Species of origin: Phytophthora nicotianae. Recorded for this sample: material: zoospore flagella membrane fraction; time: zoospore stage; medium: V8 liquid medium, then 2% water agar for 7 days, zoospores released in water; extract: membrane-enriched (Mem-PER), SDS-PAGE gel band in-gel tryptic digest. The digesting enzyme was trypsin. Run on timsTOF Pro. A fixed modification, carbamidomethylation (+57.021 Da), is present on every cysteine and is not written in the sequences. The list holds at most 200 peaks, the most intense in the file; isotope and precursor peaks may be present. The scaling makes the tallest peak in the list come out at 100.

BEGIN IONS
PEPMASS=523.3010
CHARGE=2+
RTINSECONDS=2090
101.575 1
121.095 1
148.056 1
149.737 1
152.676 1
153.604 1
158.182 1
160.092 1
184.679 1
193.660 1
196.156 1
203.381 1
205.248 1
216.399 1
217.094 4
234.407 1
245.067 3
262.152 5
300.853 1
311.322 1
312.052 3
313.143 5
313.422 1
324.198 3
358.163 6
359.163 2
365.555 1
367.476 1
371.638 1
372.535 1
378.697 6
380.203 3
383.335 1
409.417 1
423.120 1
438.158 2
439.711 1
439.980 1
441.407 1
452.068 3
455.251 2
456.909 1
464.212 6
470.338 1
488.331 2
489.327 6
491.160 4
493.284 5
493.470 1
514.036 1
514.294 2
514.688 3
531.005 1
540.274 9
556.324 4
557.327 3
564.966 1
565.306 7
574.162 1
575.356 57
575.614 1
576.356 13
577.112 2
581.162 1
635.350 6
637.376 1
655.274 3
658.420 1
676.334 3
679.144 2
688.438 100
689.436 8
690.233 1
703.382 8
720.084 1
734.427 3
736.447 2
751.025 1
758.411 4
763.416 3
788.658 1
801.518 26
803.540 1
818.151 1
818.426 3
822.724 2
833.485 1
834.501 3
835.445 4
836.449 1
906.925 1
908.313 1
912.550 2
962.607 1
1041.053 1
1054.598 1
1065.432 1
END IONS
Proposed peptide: DEILSLLSR (confidence 0.95)
Theoretical neutral mass: 1044.5815 Da
Mass error: +5.7 ppm
Bonds covered: 4 of 8
Observed mass: 1044.587 Da
Stretches of unproven order: D1-E2, S5-L7, S8-R9
Fragment matches: y(2) = 262.152, y(5) = 575.356, y(6) = 688.438, y(7) = 801.518, b(3) = 358.163, y(8)-H2O = 912.550, b(5)-H2O = 540.274, parent-H2O 2+ = 514.294, b(3) isotope = 359.163, y(5) isotope = 576.356, y(6) isotope = 689.436